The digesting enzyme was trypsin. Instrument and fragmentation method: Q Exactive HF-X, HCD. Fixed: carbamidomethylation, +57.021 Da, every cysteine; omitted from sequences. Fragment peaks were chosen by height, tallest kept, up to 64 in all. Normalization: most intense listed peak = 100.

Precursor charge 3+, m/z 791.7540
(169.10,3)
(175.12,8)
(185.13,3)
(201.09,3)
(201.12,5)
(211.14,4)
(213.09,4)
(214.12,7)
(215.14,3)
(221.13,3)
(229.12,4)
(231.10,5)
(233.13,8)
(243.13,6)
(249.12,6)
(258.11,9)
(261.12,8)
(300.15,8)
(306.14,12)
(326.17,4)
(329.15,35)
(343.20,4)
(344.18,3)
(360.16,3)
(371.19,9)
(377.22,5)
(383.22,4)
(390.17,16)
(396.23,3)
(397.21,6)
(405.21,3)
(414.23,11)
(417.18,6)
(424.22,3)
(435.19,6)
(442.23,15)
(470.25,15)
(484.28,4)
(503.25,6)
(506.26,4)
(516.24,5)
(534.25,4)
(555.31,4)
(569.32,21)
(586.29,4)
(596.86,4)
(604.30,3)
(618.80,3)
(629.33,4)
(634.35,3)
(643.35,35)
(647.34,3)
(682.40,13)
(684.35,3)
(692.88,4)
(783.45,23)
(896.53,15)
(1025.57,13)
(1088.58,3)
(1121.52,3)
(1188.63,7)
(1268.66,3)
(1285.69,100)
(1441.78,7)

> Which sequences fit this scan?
{"AAADILETFGVPYELTIVSAHR": 0.99}

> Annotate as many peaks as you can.
175.12 y1, 383.22 y3, 470.25 y4, 569.32 y5, 682.40 y6, 783.45 y7, 896.53 y8, 1025.57 y9, 1188.63 y10, 1285.69 y11, 643.35 y11^2, 692.88 y12^2, 1441.78 y13, 214.12 b3, 329.15 b4, 442.23 b5, 555.31 b6, 684.35 b7, 1268.66 y11-17, 634.35 y11-18^2, 424.22 b5-18, 414.23 a5, 201.12 internal DI-28, 213.09 internal ET-18, 215.14 internal LT, 221.13 internal TF-28, 229.12 internal DI, 231.10 internal ET, 233.13 internal PY-28, 243.13 internal LE, 249.12 internal TF, 258.11 internal AAD, 261.12 internal PY, 300.15 internal ADI, 306.14 internal TFG, 371.19 internal AADI, 390.17 internal PYE, 405.21 internal TFGV, 435.19 internal ETFG, 503.25 internal PYEL, 604.30 internal PYELT

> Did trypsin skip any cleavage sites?
There are none.

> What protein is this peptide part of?
phosphoribosylaminoimidazole carboxylase (Esi_0117_0013, D7FI27), residues 407 to 428.

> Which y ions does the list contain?
y1, y3, y4, y5, y6, y7, y8, y9, y10, y11, y12 and y13.